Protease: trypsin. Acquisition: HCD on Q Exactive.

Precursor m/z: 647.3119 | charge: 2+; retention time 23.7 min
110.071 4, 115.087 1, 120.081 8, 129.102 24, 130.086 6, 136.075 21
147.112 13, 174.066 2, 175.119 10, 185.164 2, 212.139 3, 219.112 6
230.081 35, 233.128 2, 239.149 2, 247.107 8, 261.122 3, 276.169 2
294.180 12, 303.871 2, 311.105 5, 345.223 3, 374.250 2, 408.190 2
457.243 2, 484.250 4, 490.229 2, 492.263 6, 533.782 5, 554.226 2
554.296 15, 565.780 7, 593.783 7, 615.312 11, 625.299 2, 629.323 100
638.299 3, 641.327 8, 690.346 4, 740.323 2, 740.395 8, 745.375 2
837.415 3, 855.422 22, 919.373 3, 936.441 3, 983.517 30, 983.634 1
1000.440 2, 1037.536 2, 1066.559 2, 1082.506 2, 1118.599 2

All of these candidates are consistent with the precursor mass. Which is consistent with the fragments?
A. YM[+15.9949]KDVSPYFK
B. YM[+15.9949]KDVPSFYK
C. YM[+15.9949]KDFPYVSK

Which one? A, YM[+15.9949]KDVSPYFK. How many b and y ions does each candidate match? 14 for A, 10 for B and 8 for C.

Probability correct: 99%
Explained peaks: 147.112 -> y1 | 294.180 -> y2 | 457.243 -> y3 | 554.296 -> y4 | 641.327 -> y5 | 740.395 -> y6 | 855.422 -> y7 | 983.517 -> y8 | 492.263 -> y8 2+ | 565.780 -> y9 2+ | 311.105 -> b2 | 554.226 -> b4 | 740.323 -> b6 | 1000.440 -> b8 | 129.102 -> y1-H2O | 130.086 -> y1-NH3 | 276.169 -> y2-H2O | 837.415 -> y7-H2O | 1066.559 -> y9-CH4SO | 533.782 -> y9-CH4SO 2+ | 247.107 -> b2-CH4SO | 490.229 -> b4-CH4SO | 936.441 -> b8-CH4SO | 615.312 -> precursor-CH4SO 2+ | 638.299 -> precursor-H2O 2+ | 408.190 -> PYF internal | 120.081 -> Imm-F | 136.075 -> Imm-Y